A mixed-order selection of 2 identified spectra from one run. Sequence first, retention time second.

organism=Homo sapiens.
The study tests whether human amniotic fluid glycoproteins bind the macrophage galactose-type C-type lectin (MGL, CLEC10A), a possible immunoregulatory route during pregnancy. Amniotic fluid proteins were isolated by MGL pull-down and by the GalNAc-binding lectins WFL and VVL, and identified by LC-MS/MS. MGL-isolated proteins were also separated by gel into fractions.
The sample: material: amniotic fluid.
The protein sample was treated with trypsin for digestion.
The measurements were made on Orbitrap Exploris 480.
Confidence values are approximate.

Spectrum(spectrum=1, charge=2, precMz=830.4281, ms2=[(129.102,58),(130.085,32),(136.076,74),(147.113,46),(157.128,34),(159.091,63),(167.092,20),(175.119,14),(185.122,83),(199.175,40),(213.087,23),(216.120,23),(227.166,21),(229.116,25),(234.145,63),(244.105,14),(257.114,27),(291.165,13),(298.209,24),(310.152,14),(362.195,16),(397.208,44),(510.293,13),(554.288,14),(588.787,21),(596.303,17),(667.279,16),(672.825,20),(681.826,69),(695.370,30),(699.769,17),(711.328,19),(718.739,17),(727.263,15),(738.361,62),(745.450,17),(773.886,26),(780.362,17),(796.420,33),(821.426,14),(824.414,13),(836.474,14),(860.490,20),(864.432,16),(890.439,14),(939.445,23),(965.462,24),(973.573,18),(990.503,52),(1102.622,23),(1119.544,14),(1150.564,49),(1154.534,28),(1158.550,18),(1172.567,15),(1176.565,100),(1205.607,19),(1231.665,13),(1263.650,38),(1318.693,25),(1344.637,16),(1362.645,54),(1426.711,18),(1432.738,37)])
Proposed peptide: LALWGEH[Carbamidomethyl]TGQLYSK (probable)
Ions assigned: 147.113 (y1), 234.145 (y2), 397.208 (y3), 510.293 (y4), 695.370 (y6), 796.420 (y7), 990.503 (y8), 1119.544 (y9), 1176.565 (y10), 588.787 (y10^2+), 1362.645 (y11), 681.826 (y11^2+), 738.361 (y12^2+), 773.886 (y13^2+), 298.209 (b3), 864.432 (b7), 1150.564 (b10), 1263.650 (b11), 1426.711 (b12), 129.102 (y1-H2O), 130.085 (y1-NH3), 1158.550 (y10-H2O), 1344.637 (y11-H2O), 672.825 (y11-H2O^2+), 821.426 (parent-H2O^2+), 136.076 (imm. Y), 159.091 (imm. W)
RT (min): 23.5

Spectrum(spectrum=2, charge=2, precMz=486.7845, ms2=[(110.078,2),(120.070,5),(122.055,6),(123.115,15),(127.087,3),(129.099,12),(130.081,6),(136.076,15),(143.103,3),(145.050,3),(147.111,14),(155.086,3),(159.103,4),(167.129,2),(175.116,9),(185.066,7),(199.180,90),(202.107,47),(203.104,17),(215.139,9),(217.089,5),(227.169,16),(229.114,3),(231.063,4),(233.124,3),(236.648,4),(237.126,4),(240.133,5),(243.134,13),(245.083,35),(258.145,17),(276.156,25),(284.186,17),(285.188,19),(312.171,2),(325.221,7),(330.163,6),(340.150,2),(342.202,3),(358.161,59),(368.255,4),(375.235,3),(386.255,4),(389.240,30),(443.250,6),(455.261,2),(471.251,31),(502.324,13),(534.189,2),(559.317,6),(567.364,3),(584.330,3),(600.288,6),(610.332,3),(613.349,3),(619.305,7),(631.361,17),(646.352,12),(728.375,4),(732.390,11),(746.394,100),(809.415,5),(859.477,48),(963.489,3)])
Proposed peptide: IIDEIIEK (secure)
Ions assigned: 147.111 (y1), 276.156 (y2), 389.240 (y3), 502.324 (y4), 631.361 (y5), 746.394 (y6), 859.477 (y7), 342.202 (b3), 584.330 (b5), 258.145 (y2-H2O), 199.180 (a2), 215.139 (EI-CO internal), 243.134 (EI internal), 340.150 (IDE-H2O internal), 358.161 (IDE internal)
RT (min): 19.9